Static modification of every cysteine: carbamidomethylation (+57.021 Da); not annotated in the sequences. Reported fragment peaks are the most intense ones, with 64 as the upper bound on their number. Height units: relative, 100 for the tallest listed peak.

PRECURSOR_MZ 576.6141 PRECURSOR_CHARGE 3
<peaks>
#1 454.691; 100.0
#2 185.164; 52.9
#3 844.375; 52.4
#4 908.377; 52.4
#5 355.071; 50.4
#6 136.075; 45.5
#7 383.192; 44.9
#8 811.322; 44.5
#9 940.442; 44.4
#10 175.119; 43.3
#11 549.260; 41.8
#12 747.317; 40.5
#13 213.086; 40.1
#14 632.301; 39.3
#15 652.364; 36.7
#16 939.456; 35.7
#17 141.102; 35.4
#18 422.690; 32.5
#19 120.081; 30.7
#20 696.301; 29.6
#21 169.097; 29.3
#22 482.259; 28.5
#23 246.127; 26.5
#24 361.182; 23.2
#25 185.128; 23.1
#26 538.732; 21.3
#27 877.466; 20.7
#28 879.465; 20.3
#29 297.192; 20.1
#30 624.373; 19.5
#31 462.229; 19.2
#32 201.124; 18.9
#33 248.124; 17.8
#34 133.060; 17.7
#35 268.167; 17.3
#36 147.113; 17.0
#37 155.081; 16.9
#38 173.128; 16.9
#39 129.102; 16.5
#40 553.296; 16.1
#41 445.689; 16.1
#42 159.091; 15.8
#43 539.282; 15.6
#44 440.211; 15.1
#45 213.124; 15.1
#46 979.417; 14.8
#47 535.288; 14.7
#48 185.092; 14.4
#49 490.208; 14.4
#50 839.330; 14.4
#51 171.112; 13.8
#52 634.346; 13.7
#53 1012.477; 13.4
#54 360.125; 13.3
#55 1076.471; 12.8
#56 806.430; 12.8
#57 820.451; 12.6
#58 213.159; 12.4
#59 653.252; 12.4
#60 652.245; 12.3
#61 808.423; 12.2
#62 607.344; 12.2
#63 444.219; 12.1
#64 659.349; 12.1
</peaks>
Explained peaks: 171.112 = b2; 175.119 = y1; 268.167 = b3; 361.182 = y3; 383.192 = int. PGID; 422.690 = y8-CH4SO 2+; 444.219 = y4-H2O; 445.689 = y8-H2O 2+; 454.691 = y8 2+; 462.229 = y4; 482.259 = int. PGIDV; 490.208 = y9 2+; 535.288 = b6-H2O; 538.732 = y10 2+; 549.260 = y5; 553.296 = b6; 624.373 = a7; 632.301 = y6-CH4SO; 634.346 = b7-H2O; 652.364 = b7; 696.301 = y6; 811.322 = y7; 820.451 = b9; 844.375 = y8-CH4SO; 908.377 = y8; 979.417 = y9; 1076.471 = y10
Likeliest peptide: IGPGIDVPAPDM[Oxidation]STGER
Confidence in the match: confident, 99%
Also possible: none
Mods: oxidation on M12
Calculated mass: 1726.8196 Da
Mass error: +0.5 ppm
Share of listed intensity explained: 48%
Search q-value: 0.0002
Species: Homo sapiens

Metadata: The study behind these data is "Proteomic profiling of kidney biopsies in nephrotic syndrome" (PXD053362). The sample derives from Homo sapiens. Recorded for this sample: material: laser-microdissected kidney biopsy tissue (FFPE); clinical group: idiopathic nephrotic syndrome. Proteolytic enzyme: trypsin. The mass spectrometer used was Orbitrap Exploris 480, with HCD as the fragmentation method.